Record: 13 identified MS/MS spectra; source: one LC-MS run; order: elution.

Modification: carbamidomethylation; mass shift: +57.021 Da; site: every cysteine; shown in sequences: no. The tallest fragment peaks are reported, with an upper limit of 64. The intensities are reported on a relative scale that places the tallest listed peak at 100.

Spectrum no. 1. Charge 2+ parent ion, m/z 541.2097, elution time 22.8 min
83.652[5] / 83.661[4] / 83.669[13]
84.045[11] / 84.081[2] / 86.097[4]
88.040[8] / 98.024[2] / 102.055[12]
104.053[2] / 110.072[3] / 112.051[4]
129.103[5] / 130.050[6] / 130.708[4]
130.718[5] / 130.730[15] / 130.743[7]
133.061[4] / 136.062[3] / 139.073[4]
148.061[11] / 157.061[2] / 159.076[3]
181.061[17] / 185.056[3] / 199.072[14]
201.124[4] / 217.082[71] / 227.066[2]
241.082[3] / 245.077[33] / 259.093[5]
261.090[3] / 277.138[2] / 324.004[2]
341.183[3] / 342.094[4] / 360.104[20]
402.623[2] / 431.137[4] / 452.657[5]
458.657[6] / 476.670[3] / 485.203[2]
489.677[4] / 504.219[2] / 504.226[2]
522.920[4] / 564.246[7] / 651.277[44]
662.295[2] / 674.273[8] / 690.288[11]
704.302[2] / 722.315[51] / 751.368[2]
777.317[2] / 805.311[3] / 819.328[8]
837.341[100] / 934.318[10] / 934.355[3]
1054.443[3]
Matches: {"DEDASRMEE": "99%"}
Ion assignments:
148.061,y1
564.246,y4
651.277,y5
722.315,y6
837.341,y7
245.077,b2
360.104,b3
431.137,b4
674.273,b6
805.311,b7
934.355,b8
130.050,y1-H2O
259.093,y2-H2O
704.302,y6-H2O
819.328,y7-H2O
227.066,b2-H2O
342.094,b3-H2O
88.040,a1
217.082,a2
777.317,a7
159.076,int(AS)
261.090,int(ME)
504.226,int(SRME)
84.045,imm E-H2O
102.055,imm E
104.053,imm M

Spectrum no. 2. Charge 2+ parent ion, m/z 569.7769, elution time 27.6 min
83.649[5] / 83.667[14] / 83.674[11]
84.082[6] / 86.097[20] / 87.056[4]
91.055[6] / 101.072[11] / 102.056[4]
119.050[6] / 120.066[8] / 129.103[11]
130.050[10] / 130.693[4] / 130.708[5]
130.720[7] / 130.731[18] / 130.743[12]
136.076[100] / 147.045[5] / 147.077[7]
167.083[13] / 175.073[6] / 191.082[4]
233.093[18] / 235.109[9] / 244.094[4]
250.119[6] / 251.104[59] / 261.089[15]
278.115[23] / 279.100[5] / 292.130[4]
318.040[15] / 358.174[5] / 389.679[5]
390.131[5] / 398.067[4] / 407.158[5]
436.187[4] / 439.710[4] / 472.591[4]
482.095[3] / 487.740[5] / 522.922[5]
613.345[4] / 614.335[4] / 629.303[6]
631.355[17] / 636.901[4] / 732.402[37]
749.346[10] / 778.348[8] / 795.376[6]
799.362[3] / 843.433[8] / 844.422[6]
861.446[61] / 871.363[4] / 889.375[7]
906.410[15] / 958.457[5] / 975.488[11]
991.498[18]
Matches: {"YNETNRQLT": "99%"}
Ion assignments:
120.066,y1
631.355,y5
732.402,y6
861.446,y7
975.488,y8
278.115,b2
407.158,b3
778.348,b6
389.679,b6^2+
906.410,b7
102.056,y1-H2O
613.345,y5-H2O
843.433,y7-H2O
844.422,y7-NH3
958.457,y8-NH3
261.089,b2-NH3
390.131,b3-NH3
889.375,b7-NH3
250.119,a2
244.094,int(NE)
86.097,imm L/I
87.056,imm N
101.072,imm Q
136.076,imm Y

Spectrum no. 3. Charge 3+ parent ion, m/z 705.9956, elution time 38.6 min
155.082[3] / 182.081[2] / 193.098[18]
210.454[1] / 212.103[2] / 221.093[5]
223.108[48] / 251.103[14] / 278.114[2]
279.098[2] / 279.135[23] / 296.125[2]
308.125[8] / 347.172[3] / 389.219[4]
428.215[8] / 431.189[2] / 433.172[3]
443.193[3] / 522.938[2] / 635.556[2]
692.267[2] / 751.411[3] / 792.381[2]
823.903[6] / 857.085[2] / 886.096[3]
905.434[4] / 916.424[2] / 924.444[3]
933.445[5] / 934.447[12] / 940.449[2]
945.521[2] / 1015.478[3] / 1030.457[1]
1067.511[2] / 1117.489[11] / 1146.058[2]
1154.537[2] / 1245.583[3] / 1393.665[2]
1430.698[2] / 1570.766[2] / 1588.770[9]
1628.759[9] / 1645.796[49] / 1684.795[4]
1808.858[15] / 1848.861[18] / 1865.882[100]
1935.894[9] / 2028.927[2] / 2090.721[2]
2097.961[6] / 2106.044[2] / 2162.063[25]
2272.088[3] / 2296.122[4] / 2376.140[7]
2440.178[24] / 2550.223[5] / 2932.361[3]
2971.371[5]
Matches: {"SYGYGGTGKKSTNSRFENY": "99%"}
Ion assignments:
182.081,y1
296.125,y2
1030.457,y8
1117.489,y9
1245.583,y10
1430.698,y12
1588.770,y14
1645.796,y15
1808.858,y16
1865.882,y17
933.445,y17^2+
2028.927,y18
251.103,b2
308.125,b3
278.114,y2-H2O
279.098,y2-NH3
1570.766,y14-H2O
1628.759,y15-NH3
1848.861,y17-NH3
924.444,y17-H2O^2+
223.108,a2
193.098,int(YG-CO)
221.093,int(YG)

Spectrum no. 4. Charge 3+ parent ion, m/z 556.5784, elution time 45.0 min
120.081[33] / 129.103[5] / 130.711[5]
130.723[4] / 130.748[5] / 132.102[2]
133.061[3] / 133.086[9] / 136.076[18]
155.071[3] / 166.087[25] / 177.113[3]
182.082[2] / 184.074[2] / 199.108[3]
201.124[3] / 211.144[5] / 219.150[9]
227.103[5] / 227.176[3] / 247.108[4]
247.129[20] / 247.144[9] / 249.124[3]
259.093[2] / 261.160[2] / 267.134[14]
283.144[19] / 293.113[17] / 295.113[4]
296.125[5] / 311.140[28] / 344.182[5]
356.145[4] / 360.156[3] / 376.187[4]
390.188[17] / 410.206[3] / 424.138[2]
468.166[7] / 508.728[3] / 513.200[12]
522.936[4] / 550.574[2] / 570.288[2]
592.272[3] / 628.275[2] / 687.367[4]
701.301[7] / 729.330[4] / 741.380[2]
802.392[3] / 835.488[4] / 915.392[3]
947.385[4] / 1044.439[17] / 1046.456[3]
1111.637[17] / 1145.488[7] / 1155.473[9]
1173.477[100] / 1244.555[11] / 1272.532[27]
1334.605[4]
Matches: {"PEEVHHGEEEVETF": "99%"}
Ion assignments:
166.087,y1
267.134,y2
227.103,b2
356.145,b3
592.272,b5
729.330,b6
915.392,b8
1044.439,b9
1173.477,b10
1272.532,b11
701.301,b12^2+
249.124,y2-H2O
1155.473,b10-H2O
199.108,a2
1145.488,a10
1244.555,a11
550.574,parent-H2O^3+
259.093,int(EE)
120.081,imm F

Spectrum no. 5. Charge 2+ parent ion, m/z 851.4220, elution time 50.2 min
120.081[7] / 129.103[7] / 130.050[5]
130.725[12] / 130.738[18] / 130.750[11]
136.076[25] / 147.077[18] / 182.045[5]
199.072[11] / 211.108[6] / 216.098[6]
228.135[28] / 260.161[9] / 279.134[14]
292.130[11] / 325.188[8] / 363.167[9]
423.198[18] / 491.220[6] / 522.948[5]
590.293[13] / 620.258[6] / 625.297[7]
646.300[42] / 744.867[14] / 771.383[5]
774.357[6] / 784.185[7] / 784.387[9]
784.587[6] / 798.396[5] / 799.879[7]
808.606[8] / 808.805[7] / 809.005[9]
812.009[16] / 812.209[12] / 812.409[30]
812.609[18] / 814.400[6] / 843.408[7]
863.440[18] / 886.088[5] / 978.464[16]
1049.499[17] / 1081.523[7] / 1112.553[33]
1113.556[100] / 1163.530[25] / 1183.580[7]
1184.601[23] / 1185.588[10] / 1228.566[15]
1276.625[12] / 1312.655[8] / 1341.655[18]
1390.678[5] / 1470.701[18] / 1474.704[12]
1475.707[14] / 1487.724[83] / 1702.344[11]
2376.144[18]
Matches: {"VQYQAPQLQPDRMQ": "90%"}
Ion assignments:
147.077,y1
646.300,y5
774.357,y6
1112.553,y9
1183.580,y10
1474.704,y12
228.135,b2
590.293,b5
130.050,y1-NH3
211.108,b2-NH3
363.167,int(YQA)
136.076,imm Y
1475.707,y12 13C

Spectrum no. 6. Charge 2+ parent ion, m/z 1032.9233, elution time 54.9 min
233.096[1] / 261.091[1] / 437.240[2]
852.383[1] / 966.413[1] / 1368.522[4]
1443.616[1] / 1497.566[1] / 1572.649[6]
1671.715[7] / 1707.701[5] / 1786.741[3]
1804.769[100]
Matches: {"EMPPLEGDDDTSRMEEVD": "90%"}
Ion assignments:
966.413,y8
1368.522,y12
1497.566,y13
1707.701,y15
1804.769,y16
261.091,b2
1443.616,b13
1786.741,y16-H2O
233.096,a2
437.240,int(PPLE)

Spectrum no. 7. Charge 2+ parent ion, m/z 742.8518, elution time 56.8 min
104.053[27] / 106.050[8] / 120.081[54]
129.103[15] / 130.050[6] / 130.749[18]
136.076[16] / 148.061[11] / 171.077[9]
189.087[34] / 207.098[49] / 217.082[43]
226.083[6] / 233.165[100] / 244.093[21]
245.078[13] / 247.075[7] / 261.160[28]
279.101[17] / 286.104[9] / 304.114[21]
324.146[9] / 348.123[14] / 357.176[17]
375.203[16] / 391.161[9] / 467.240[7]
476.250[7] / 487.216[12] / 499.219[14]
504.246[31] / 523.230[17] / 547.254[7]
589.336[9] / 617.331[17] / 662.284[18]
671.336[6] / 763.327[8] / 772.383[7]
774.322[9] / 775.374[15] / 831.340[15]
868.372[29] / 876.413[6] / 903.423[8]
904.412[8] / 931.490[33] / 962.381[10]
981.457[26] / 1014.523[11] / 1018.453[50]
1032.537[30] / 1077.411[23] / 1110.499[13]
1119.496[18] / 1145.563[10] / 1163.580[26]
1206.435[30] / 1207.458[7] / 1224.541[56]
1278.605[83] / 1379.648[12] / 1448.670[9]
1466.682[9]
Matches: {"LFNELKGETMDTS": "99%"}
Ion assignments:
106.050,y1
207.098,y2
868.372,y8
981.457,y9
1110.499,y10
1224.541,y11
261.160,b2
375.203,b3
504.246,b4
617.331,b5
931.490,b8
1032.537,b9
1163.580,b10
1278.605,b11
1379.648,b12
189.087,y2-H2O
304.114,y3-H2O
487.216,b4-NH3
1014.523,b9-H2O
1145.563,b10-H2O
233.165,a2
476.250,a4
589.336,a5
217.082,int(DT)
226.083,int(NE-H2O)
244.093,int(NE)
247.075,int(MD)
348.123,int(TMD)
357.176,int(NEL)
391.161,int(FNE)
104.053,imm M
120.081,imm F

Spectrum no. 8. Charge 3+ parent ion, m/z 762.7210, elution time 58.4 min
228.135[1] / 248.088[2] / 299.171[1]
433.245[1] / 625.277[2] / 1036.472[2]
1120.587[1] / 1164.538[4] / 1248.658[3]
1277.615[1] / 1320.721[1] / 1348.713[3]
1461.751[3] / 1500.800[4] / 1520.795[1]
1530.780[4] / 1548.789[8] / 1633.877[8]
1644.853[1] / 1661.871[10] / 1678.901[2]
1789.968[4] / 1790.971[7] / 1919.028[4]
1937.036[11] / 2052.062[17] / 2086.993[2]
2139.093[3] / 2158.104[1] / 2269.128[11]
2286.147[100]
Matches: {"RGSYRGGSISVQVNSIKFDSE": "90%"}
Ion assignments:
625.277,y5
1120.587,b11
1461.751,b14
1548.789,b15
1661.871,b16
1789.968,b17
1937.036,b18
2052.062,b19
2139.093,b20
1530.780,b15-H2O
1644.853,b16-NH3
1919.028,b18-H2O
1520.795,a15
1633.877,a16
2286.147,parent
1790.971,b17 13C

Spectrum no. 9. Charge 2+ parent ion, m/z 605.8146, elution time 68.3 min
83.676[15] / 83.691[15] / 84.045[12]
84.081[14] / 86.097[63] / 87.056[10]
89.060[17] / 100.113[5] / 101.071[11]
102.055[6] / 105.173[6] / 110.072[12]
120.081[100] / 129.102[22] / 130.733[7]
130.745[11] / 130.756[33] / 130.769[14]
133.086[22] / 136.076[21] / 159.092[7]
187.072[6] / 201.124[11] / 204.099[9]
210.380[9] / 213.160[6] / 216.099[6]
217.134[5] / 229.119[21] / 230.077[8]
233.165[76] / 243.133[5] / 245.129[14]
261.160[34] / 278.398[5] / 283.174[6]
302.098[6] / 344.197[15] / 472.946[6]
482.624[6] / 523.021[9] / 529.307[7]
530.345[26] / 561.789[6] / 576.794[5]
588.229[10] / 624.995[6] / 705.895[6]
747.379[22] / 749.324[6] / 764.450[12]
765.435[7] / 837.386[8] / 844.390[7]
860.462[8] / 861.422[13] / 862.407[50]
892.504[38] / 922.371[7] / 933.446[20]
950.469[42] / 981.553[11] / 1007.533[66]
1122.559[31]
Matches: {"FLLRFSQDNA": "99%"}
Ion assignments:
204.099,y2
837.386,y7
950.469,y8
261.160,b2
530.345,b4
764.450,b6
892.504,b7
1007.533,b8
187.072,y2-NH3
302.098,y3-NH3
933.446,y8-NH3
233.165,a2
216.099,int(SQ)
230.077,int(DN)
84.045,imm Q-NH3
86.097,imm L/I
87.056,imm N
101.071,imm Q
120.081,imm F

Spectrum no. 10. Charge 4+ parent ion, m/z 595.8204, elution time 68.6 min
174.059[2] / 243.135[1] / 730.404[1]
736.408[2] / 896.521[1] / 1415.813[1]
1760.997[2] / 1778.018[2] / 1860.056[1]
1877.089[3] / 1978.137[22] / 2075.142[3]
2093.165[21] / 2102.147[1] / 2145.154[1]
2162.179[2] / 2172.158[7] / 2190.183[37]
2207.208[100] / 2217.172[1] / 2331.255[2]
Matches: {"[Acetyl]-MNDTVTIRTRKFMTNRLLQ": "90%"}
Ion assignments:
1778.018,y14
1877.089,y15
1978.137,y16
2093.165,y17
2207.208,y18
736.408,y18^3+
174.059,b1
243.135,y2-NH3
1760.997,y14-NH3
1860.056,y15-NH3
2075.142,y17-H2O
2190.183,y18-NH3
2217.172,b18-NH3

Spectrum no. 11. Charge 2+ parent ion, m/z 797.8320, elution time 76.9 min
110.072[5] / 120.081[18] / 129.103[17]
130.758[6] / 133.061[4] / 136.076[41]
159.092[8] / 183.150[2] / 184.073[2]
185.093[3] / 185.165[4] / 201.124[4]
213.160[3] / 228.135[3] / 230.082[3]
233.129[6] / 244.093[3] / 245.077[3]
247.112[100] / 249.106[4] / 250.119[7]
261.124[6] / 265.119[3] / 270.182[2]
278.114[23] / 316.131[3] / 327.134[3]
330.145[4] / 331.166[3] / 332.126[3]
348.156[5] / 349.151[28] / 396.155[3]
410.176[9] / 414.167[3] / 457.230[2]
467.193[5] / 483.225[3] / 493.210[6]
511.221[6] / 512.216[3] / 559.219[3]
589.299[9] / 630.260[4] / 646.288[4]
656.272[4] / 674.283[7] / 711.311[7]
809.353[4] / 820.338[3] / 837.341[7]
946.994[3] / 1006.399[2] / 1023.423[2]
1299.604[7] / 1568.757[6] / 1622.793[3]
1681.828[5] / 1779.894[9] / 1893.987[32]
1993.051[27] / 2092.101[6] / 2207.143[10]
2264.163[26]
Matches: {"NYAYPYSYYYPM": "90%"}
Ion assignments:
247.112,y2
410.176,y3
278.114,b2
349.151,b3
512.216,b4
332.126,b3-NH3
250.119,a2
330.145,int(PYS-H2O)
348.156,int(PYS)
396.155,int(YSY-H2O)
414.167,int(YSY)
511.221,int(YPYS)
674.283,int(PYSYY)
136.076,imm Y

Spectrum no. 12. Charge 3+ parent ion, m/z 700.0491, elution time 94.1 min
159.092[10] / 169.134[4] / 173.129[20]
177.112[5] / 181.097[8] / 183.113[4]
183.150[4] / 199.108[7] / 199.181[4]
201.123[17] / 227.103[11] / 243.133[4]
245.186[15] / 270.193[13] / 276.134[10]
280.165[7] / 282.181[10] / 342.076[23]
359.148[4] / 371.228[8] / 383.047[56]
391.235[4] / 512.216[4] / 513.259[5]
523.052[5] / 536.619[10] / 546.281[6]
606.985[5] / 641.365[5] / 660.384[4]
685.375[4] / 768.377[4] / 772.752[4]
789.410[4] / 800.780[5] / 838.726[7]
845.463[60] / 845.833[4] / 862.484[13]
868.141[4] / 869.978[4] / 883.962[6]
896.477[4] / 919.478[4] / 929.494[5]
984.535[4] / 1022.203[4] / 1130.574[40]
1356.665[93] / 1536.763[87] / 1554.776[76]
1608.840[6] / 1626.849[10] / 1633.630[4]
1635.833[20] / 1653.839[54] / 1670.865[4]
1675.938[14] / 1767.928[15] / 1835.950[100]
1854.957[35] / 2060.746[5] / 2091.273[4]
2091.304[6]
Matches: {"LGFKRGADPGMPEPTVLSLL": "90%"}
Ion assignments:
245.186,y2
845.463,b8
1130.574,b11
1356.665,b13
1554.776,b15
1653.839,b16
883.962,b17^2+
1536.763,b15-H2O
1635.833,b16-H2O
1835.950,b18-H2O
173.129,int(TV-CO)
181.097,int(PT-H2O)
183.113,int(TV-H2O)
199.108,int(PT)
201.123,int(TV)
227.103,int(PE)
512.216,int(PGMPE)

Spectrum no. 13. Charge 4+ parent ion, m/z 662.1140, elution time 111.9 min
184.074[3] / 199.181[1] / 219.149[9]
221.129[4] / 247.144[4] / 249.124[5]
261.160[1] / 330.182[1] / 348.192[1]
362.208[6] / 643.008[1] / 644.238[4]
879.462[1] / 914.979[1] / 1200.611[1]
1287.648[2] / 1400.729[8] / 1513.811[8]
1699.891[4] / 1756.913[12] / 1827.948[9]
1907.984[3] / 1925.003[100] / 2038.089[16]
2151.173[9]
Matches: {"FVTFLLPAGWILSHLETYRRPE": "99%"}
Ion assignments:
1200.611,y9
1287.648,y10
1400.729,y11
1513.811,y12
1699.891,y13
1756.913,y14
1827.948,y15
1925.003,y16
2038.089,y17
2151.173,y18
247.144,b2
348.192,b3
1907.984,y16-NH3
330.182,b3-H2O
219.149,a2
221.129,int(TF-CO)
249.124,int(TF)
261.160,int(FL)
362.208,int(TFL)

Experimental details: The sample comes from Homo sapiens. The study profiles MHC class I-presented peptides of human induced pluripotent stem cells to find pluripotency-associated peptides that could serve as shared tumor-specific antigens. Three iPSC lines were analysed either untreated or after interferon gamma treatment to raise MHC-I levels, each in two technical injections. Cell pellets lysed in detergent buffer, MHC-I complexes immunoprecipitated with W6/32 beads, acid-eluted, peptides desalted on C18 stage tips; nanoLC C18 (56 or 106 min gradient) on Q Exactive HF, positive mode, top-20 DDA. Digestion protocol: none (no protease). Note that the instrument was Q Exactive HF.